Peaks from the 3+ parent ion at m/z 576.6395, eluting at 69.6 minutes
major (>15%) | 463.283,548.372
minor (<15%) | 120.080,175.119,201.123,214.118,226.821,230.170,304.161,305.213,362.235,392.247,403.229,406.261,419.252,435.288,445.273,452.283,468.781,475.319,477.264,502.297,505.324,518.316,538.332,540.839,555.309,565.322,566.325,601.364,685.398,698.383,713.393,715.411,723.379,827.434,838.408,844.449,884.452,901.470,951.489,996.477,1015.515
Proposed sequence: (+304.21)-FNFNGENVVVER (near certain, 99%)
PTMs: a TMTpro tag on the N-terminus; Elemental formula: C71[13C]7H119N19[15N]2O23; Monoisotopic mass: 1726.8963 Da; Share of listed intensity explained: 26%; Backbone bonds with an ion: 11 of 11; Source protein: Electron transfer flavoprotein subunit beta (etfB, Q6MRQ2); Location: 147-158; Observed mass: 1726.897 Da; Stretches of unproven order: none
Peaks accounted for:
mz,ion
120.080,imm(F)
175.119,y1
304.161,y2
305.213,intact tag
403.229,y3
452.283,b1
502.297,y4
538.332,a2
566.325,b2
601.364,y5
685.398,a3
698.383,y6-NH3
713.393,b3
715.411,y6
827.434,b4
844.449,y7
884.452,b5
901.470,y8
996.477,b6-NH3
1015.515,y9

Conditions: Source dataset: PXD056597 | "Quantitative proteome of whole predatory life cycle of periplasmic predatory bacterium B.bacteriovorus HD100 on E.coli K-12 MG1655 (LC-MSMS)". organism=Bdellovibrio bacteriovorus HD100. Sample conditions: strain: HD100 and K-12 MG1655; material: cell pellet; genotype: wild type; medium: Ca/HEPES buffer. The protein sample was treated with trypsin for digestion. Data were collected on Orbitrap Fusion Lumos.